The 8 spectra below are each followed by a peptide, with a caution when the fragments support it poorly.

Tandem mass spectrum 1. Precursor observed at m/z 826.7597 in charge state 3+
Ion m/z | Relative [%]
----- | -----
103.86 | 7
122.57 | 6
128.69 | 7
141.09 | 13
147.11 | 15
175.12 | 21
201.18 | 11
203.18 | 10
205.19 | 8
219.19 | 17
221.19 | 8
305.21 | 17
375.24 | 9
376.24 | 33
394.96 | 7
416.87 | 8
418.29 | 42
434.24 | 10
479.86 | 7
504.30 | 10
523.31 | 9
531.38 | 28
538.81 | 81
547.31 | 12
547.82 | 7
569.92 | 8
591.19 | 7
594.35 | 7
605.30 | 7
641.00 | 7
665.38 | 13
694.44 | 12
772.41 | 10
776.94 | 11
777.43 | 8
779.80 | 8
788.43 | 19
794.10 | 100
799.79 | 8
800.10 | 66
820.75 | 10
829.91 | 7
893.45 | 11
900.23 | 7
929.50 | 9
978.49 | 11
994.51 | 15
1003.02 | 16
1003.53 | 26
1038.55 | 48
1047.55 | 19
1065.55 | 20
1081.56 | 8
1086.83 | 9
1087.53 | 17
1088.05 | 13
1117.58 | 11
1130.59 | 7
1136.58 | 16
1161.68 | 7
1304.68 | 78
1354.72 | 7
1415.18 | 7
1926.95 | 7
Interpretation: [iTRAQ8plex]-AFAAVSRS[Phospho]PAAATGSTTLTASR
Est. probability: 0.95
Also possible: nothing close
Calculated mass: 2477.2582 Da | From protein: Exocyst complex subunit EXOC6/Sec15 C-terminal domain-containing protein (PHATRDRAFT_42858, B7FPT6)
Identified fragments: 794.10 = parent-H3PO4+++, 538.81 = b8-H3PO4++, 1304.68 = y14, 376.24 = b1, 175.12 = y1, 1065.55 = y11, 1047.55 = y11-H2O, 1136.58 = y12, 1003.02 = y21-H3PO4++, 994.51 = y10, 665.38 = b4, 547.31 = y5, 978.49 = y20++, 893.45 = y9, 820.75 = parent-H2O+++, 504.30 = b7++, 434.24 = y4, 523.31 = b2, 929.50 = y20-H3PO4++, 594.35 = b3

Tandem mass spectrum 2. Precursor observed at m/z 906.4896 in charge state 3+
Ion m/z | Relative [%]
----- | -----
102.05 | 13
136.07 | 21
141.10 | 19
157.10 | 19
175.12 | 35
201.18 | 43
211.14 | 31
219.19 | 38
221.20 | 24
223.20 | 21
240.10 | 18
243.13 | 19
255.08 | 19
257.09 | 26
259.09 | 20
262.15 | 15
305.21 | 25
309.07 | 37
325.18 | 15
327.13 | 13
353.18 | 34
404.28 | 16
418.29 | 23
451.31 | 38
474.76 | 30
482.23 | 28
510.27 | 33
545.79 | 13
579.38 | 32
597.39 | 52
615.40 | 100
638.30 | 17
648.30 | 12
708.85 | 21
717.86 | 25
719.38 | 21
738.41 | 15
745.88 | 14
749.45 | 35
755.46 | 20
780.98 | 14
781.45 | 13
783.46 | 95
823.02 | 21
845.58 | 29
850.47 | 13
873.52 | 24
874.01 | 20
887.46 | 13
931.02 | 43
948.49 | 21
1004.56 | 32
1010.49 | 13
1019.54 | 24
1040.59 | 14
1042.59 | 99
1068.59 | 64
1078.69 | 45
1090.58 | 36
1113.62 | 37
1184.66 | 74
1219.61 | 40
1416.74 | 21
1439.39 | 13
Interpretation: [iTRAQ8plex]-WTVQEAAEQSVAAPLIAASLDSR
Est. probability: 0.90
Also possible: nothing close
Calculated mass: 2716.4339 Da | From protein: 6-phosphogluconate dehydrogenase, decarboxylating (PTTT1_LOCUS53781, A0A8J9TGI3)
Identified fragments: 1042.59 = y10, 1184.66 = y12, 1219.61 = b8, 1113.62 = y11, 1090.58 = b7, 175.12 = y1, 1019.54 = b6, 948.49 = b5, 719.38 = y7, 262.15 = y2, 102.05 = imm. E

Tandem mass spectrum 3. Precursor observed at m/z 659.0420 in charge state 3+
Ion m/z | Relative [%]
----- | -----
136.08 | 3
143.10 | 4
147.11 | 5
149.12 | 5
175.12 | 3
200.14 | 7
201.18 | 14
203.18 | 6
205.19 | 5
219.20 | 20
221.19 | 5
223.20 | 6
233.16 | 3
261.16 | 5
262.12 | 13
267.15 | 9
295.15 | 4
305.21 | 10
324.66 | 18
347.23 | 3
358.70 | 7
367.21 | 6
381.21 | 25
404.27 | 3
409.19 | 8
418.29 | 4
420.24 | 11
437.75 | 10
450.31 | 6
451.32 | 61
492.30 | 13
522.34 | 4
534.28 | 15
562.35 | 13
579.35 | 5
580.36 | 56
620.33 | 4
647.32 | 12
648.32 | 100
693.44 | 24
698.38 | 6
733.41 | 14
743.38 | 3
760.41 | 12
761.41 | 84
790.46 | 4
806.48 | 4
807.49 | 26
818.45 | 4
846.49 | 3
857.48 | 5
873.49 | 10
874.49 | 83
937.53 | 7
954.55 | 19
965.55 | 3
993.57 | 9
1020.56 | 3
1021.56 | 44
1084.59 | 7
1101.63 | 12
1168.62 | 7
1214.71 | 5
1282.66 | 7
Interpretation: [iTRAQ8plex]-DNNILFFNLEK[iTRAQ8plex]
Est. probability: 0.99
Also possible: nothing close
Calculated mass: 1974.1036 Da | From protein: NADH dehydrogenase subunit 11 (nad11-b, F1DGQ3)
Identified fragments: 648.32 = b3, 761.41 = b4, 874.49 = b5, 451.32 = y1, 580.36 = y2, 1021.56 = b6, 807.49 = y4, 693.44 = y3, 954.55 = y5, 534.28 = b2, 733.41 = a4, 262.12 = int FN, 562.35 = y2-H2O, 1101.63 = y6, 420.24 = b1, 305.21 = intact tag, 993.57 = a6, 409.19 = int FFN, 1282.66 = b8, 1084.59 = y6-NH3, 937.53 = y5-NH3, 1168.62 = b7, 261.16 = int LF, 1214.71 = y7, 620.33 = a3, 790.46 = y4-NH3, 846.49 = a5, 233.16 = int LF-CO

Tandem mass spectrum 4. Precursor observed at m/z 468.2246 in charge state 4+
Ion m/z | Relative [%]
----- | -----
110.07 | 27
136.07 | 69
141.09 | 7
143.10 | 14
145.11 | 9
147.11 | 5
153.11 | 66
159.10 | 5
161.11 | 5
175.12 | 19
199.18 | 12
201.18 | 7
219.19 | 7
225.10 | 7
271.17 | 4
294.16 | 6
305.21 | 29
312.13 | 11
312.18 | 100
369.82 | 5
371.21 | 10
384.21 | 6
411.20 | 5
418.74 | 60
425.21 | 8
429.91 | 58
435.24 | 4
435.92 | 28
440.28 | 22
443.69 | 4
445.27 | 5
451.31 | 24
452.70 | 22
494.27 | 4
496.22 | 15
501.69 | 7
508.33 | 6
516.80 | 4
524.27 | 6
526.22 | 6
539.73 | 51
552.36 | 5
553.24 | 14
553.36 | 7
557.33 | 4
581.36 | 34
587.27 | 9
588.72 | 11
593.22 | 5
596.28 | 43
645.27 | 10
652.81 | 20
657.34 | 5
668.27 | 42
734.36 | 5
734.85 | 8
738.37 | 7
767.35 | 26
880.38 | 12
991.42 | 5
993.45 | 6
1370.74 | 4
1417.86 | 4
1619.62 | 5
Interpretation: [iTRAQ8plex]-YILSSHVDGS[Phospho]DHR
Est. probability: 0.99
Also possible: nothing close
Calculated mass: 1868.8725 Da | From protein: MI domain-containing protein (PHATRDRAFT_50049, B7GCR5)
Identified fragments: 312.18 = y2, 136.07 = imm. Y, 539.73 = y10-H3PO4++, 596.28 = y11-H3PO4++, 668.27 = y6-H3PO4, 581.36 = b2, 305.21 = intact tag, 110.07 = imm. H, 767.35 = y7-H3PO4, 452.70 = y8-H3PO4++, 440.28 = a1, 652.81 = y12-H3PO4++, 175.12 = y1, 496.22 = y4-H3PO4, 553.24 = y5-H3PO4, 312.13 = int SSH, 588.72 = y10++, 645.27 = y11++, 501.69 = y8++, 225.10 = int SH, 553.36 = a2, 294.16 = y2-H2O, 411.20 = int SSHV, 991.42 = y9-H3PO4

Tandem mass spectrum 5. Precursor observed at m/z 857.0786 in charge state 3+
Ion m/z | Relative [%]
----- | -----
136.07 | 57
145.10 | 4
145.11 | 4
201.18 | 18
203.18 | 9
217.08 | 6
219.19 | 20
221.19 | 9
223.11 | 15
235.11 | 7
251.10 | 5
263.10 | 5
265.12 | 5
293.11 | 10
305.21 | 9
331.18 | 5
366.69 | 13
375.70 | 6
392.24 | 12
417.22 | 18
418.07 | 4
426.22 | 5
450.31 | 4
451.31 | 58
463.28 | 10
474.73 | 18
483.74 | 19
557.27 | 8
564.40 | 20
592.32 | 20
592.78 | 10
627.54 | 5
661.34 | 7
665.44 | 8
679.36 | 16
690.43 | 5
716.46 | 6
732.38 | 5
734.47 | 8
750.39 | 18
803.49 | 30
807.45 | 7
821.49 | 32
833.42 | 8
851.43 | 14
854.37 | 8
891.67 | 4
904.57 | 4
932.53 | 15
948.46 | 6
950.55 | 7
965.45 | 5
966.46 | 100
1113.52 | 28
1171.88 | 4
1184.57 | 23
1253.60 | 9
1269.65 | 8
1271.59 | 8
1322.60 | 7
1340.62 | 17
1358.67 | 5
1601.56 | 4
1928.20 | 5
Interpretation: [iTRAQ8plex]-SAESATDFASSYESS[Phospho]TLK[iTRAQ8plex]
Est. probability: 0.75
Also possible: [iTRAQ8plex]-SAESATDFASSYES[Phospho]STLK[iTRAQ8plex], 0.15
Positional isomers that this scan does not fully resolve.
From protein: ENTH domain-containing protein (PHATRDRAFT_45658, B7FYF4)
Identified fragments for the first candidate: 966.46 = b7, 451.31 = y1, 136.07 = imm. Y, 821.49 = y5-H3PO4, 1113.52 = b8, 1184.57 = b9, 592.32 = b3, 564.40 = y2, 750.39 = b5, 1340.62 = b11-H2O, 679.36 = b4, 223.11 = int SY-CO, 851.43 = b6, 392.24 = b1, 463.28 = b2, 293.11 = int YE, 305.21 = intact tag, 1253.60 = b10-H2O, 833.42 = b6-H2O, 734.47 = y4-H3PO4, 1271.59 = b10, 665.44 = y3, 950.55 = y6-H3PO4, 661.34 = b4-H2O, 217.08 = int ES, 948.46 = b7-H2O, 1358.67 = y10-H3PO4, 732.38 = b5-H2O, 251.10 = int SY

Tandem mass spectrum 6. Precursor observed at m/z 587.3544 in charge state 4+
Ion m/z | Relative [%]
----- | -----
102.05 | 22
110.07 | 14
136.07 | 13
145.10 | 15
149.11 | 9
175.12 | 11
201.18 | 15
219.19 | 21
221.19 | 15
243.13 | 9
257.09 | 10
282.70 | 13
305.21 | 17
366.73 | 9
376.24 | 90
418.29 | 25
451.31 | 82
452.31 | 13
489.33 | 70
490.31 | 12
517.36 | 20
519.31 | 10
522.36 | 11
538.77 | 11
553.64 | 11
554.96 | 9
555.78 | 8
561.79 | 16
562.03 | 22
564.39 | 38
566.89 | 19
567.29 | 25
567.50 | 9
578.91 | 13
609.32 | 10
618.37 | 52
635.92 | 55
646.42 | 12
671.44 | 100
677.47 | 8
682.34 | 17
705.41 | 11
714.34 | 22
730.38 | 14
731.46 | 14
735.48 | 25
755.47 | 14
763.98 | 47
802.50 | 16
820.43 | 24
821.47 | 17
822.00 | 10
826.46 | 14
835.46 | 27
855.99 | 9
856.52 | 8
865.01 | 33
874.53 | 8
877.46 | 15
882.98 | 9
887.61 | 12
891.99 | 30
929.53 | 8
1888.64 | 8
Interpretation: [iTRAQ8plex]-ALESDGQANLRPIIIK[iTRAQ8plex]
Est. probability: 0.99
Also possible: nothing close
Calculated mass: 2345.3892 Da | From protein: Uncharacterized protein (PHATRDRAFT_33928, B7FU92)
Identified fragments: 671.44 = y9++, 376.24 = b1, 451.31 = y1, 489.33 = b2, 635.92 = y8++, 618.37 = b3, 763.98 = y11++, 564.39 = y2, 865.01 = y13++, 891.99 = b14++, 835.46 = b13++, 735.48 = y10++, 820.43 = b5, 102.05 = imm. E, 305.21 = intact tag, 877.46 = b6, 826.46 = b13-H2O++, 755.47 = y11-NH3++, 730.38 = b11++, 578.91 = y7++, 282.70 = y2++, 887.61 = y5, 522.36 = y6++, 705.41 = b4, 855.99 = y13-H2O++, 243.13 = int LE, 882.98 = b14-H2O++, 929.53 = y14++, 677.47 = y3

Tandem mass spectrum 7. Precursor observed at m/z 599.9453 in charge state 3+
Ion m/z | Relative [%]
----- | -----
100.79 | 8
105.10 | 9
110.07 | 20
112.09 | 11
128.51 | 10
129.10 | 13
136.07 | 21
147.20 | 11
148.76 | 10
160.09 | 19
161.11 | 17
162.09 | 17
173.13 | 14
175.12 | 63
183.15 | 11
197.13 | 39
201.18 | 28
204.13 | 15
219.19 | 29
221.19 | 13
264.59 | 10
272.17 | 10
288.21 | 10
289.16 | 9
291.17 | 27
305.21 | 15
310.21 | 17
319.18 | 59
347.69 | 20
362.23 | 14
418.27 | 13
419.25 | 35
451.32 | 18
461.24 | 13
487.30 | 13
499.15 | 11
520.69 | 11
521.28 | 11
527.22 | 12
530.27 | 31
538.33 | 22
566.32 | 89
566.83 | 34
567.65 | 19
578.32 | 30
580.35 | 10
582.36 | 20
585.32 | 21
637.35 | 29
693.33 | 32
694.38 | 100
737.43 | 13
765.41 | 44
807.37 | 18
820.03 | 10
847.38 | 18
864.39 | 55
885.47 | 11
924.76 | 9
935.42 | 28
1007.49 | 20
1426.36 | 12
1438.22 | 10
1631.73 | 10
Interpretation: [iTRAQ8plex]-GGFAGAAGNYS[Phospho]QGTR
Est. probability: 0.99
Also possible: nothing close
Calculated mass: 1796.8150 Da | From protein: SLC41A/MgtE integral membrane domain-containing protein (PTTT1_LOCUS43952, A0A8J9X762)
Identified fragments: 694.38 = b5, 566.32 = b3, 175.12 = y1, 864.39 = y8-H3PO4, 765.41 = b6, 419.25 = b2, 693.33 = y6-H3PO4, 530.27 = y5-H3PO4, 637.35 = b4, 935.42 = y9-H3PO4, 538.33 = a3, 136.07 = imm. Y, 807.37 = y7-H3PO4, 305.21 = intact tag, 362.23 = b1, 461.24 = y4, 112.09 = imm. R-NH3

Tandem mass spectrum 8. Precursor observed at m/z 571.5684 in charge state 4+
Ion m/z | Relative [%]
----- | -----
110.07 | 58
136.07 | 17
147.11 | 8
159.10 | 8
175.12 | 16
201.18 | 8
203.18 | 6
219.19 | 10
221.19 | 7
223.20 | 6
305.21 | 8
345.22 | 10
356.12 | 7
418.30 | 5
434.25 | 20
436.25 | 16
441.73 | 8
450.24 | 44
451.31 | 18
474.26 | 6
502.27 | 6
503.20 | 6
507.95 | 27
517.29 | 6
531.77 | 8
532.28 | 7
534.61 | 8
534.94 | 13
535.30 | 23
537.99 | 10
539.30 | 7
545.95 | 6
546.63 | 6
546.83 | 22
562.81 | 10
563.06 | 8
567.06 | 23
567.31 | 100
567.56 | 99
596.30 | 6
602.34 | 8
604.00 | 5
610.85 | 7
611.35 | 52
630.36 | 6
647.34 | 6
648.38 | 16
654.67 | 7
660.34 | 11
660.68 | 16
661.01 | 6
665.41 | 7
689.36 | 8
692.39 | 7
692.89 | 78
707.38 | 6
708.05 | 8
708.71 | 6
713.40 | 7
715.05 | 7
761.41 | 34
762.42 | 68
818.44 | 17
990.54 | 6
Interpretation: [iTRAQ8plex]-ETLNHYESK[iTRAQ8plex]VEGLR
Est. probability: 0.99
Also possible: nothing close
Calculated mass: 2282.2480 Da | From protein: Uncharacterized protein (PTTT1_LOCUS4007, A0A8J9RYR7)
Identified fragments: 567.31 = parent-NH3++++, 567.56 = parent-NH3++++ iso1, 692.89 = y9++, 762.42 = b4, 110.07 = imm. H, 611.35 = y8++, 450.24 = b5++, 761.41 = y10++, 507.95 = y10+++, 567.06 = parent-H2O++++, 535.30 = b2, 546.83 = y7++, 434.25 = b1, 818.44 = y11++, 136.07 = imm. Y, 648.38 = b3, 175.12 = y1, 345.22 = y3, 441.73 = b5-NH3++, 602.34 = y8-H2O++, 305.21 = intact tag, 474.26 = y4, 517.29 = b2-H2O, 604.00 = b10+++

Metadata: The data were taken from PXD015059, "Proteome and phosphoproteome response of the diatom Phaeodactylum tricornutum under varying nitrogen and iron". Organism: Phaeodactylum tricornutum. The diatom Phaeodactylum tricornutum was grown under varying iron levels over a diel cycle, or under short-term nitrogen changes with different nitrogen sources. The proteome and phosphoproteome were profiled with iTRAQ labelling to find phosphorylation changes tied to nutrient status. The peptides come from proteins digested with trypsin. MS used: LTQ Orbitrap Velos.